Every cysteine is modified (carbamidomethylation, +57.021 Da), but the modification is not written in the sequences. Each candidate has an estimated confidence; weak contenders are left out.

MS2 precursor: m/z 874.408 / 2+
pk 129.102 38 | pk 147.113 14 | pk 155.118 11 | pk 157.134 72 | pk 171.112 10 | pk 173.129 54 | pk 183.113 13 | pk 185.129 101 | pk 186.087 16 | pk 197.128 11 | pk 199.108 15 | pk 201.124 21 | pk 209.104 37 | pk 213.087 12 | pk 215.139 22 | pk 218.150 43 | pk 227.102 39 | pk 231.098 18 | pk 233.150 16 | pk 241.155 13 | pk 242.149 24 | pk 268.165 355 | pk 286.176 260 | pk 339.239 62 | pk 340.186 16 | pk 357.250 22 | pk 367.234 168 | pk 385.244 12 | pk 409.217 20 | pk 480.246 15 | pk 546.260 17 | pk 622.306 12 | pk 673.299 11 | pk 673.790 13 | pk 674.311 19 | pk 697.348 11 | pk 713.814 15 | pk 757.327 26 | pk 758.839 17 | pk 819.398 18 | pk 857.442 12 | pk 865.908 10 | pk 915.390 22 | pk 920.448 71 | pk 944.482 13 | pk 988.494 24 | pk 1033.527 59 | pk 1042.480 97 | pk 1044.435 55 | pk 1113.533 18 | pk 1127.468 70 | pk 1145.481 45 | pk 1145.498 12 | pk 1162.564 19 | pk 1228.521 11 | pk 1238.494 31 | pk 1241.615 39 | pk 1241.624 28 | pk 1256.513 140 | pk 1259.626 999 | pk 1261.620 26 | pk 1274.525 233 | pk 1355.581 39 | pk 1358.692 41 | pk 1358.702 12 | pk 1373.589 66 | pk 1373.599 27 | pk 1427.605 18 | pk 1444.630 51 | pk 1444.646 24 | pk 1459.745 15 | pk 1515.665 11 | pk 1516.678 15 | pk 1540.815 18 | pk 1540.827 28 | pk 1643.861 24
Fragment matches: 186.087 [b(2)], 215.139 [y(2)-H2O], 233.150 [y(2)], 242.149 [int VAA], 286.176 [y(3)-H2O], 713.814 [b(14)-H2O²⁺], 757.327 [b(7)], 915.390 [b(9)], 1044.435 [b(10)], 1127.468 [b(11)-H2O], 1145.481 [b(11)], 1256.513 [b(12)-H2O], 1274.525 [b(12)], 1355.581 [b(13)-H2O], 1373.589 [b(13)], 1427.605 [b(14)-NH3], 1444.630 [b(14)], 1515.665 [b(15)], 1516.678 [b(15) isotope]
Candidate sequences: {"NANDRADSAETEVAALT": 0.99}
Elemental formula: C69H114N22O31; Calculated mass: 1746.8020 Da; Share of listed intensity explained: 28%; Cleavages seen: 9 of 16; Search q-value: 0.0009; Species: Nematostella vectensis

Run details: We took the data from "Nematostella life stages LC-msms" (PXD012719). Sample source (organism): Nematostella vectensis. The study compares proteomes, especially toxin abundances, across life stages of the sea anemone Nematostella vectensis. Unfertilized eggs (4 replicates) were re-run separately from other stages to avoid carry-over of abundant adult toxins, and one adult female sample was re-run for comparability with the earlier dataset. Proteins were cut into peptides with trypsin. Which instrument? Q Exactive. The peak lists were processed by MaxQuant, which moves fragments of known charge to their 1+ m/z.